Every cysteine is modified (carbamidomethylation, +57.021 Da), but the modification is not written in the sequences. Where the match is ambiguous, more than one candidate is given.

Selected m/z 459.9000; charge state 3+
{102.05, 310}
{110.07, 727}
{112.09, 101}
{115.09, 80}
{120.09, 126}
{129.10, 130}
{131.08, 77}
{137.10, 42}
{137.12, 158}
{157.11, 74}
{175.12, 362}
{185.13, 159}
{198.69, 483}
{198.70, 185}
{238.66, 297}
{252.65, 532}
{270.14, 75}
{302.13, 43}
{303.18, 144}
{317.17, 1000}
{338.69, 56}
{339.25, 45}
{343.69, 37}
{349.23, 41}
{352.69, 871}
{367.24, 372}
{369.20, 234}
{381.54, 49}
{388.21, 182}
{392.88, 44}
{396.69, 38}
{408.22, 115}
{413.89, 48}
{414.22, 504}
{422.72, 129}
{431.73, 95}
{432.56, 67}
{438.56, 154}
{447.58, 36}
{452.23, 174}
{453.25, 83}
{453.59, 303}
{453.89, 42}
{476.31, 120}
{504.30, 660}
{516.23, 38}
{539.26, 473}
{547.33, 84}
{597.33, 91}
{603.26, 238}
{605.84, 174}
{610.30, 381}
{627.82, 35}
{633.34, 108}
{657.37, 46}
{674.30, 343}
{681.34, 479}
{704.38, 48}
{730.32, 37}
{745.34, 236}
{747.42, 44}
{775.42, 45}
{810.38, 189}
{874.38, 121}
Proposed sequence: RPLHEAASM[+15.9949]GHR [very likely, 90%]
Calculated mass: 1376.6732 Da
Error: +3.6 ppm
Backbone bonds with an ion: 8 of 11
Protein match: Ankyrin repeat domain-containing protein 16 (ANKRD16, Q6P6B7)
Protein positions: 73-84
Order taken from the database: R1-L3, G10-H11
Peak identities:
{102.05, 310} E immonium
{110.07, 727} H immonium
{112.09, 101} R-NH3 immonium
{115.09, 80} none
{120.09, 126} none
{129.10, 130} none
{131.08, 77} none
{137.10, 42} none
{137.12, 158} none
{157.11, 74} y1-H2O
{175.12, 362} y1
{185.13, 159} none
{198.69, 483} none
{198.70, 185} none
{238.66, 297} none
{252.65, 532} b4²⁺
{270.14, 75} y5-CH4SO²⁺
{302.13, 43} y5²⁺
{303.18, 144} none
{317.17, 1000} b5²⁺
{338.69, 56} none
{339.25, 45} a3
{343.69, 37} b6-H2O²⁺
{349.23, 41} b3-H2O
{352.69, 871} b6²⁺
{367.24, 372} b3
{369.20, 234} y3
{381.54, 49} none
{388.21, 182} b7²⁺
{392.88, 44} none
{396.69, 38} none
{408.22, 115} none
{413.89, 48} none
{414.22, 504} none
{422.72, 129} b8-H2O²⁺
{431.73, 95} b8²⁺
{432.56, 67} none
{438.56, 154} precursor-CH4SO³⁺
{447.58, 36} none
{452.23, 174} y4-CH4SO
{453.25, 83} none
{453.59, 303} none
{453.89, 42} precursor-H2O³⁺
{476.31, 120} a4
{504.30, 660} b4
{516.23, 38} y4
{539.26, 473} y5-CH4SO
{547.33, 84} none
{597.33, 91} none
{603.26, 238} y5
{605.84, 174} none
{610.30, 381} y6-CH4SO
{627.82, 35} none
{633.34, 108} b5
{657.37, 46} none
{674.30, 343} y6
{681.34, 479} y7-CH4SO
{704.38, 48} b6
{730.32, 37} none
{745.34, 236} y7
{747.42, 44} a7
{775.42, 45} b7
{810.38, 189} y8-CH4SO
{874.38, 121} y8

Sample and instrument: Species sampled: Homo sapiens. Sample details: strain: HEK293; material: cells; method: SILAC labelling; fraction: 06. Protein digestion was performed with trypsin. Fragmentation mode: HCD.